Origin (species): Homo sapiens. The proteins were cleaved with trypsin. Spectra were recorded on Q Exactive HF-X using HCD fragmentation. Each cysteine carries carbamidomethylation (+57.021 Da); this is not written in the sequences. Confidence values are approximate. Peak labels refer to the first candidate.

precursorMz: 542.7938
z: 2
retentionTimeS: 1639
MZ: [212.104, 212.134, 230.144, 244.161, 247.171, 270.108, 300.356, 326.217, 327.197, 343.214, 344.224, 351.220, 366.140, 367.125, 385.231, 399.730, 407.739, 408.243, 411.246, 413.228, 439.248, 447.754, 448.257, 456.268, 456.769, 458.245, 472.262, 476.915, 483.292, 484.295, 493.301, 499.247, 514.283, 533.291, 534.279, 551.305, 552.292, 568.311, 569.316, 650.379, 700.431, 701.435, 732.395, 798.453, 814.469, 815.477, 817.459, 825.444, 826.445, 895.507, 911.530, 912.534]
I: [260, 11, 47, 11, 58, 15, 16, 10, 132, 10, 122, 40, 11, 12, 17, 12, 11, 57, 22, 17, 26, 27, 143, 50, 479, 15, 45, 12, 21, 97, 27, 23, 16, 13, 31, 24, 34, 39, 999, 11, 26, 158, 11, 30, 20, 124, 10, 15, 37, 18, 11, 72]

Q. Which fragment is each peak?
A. y3 385.231; y4 472.262; y5 569.316; y6 701.435; y6^2 351.220; y7 815.477; y7^2 408.243; y8 912.534; y8^2 456.769; y9^2 514.283; b3 270.108; y5-18 551.305; y5-17 552.292; y7-17 798.453; y7-17^2 399.730; y8-17 895.507; y8-17^2 448.257; b4-18 366.140; b4-17 367.125; b5-17 499.247; precursor-17^2 534.279; internal-PN 212.104; internal-NK(+4.03) 247.171; internal-PNK(+4.03) 344.224

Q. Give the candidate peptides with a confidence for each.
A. GDPNK(+4.03)PSGFR(+6.02) - near certain

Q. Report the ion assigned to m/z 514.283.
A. The ion observed at m/z 514.283 is y9^2. It represents the last 9 residues (DPNKPSGFR), charge 2+.

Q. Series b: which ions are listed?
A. b3.

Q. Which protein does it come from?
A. PDZ and LIM domain protein 1 (PDLIM1, O00151), residues 229 to 238.

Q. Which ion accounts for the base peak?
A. Assignment for m/z 569.316: y5, i.e. the last 5 residues (PSGFR), charge 1+.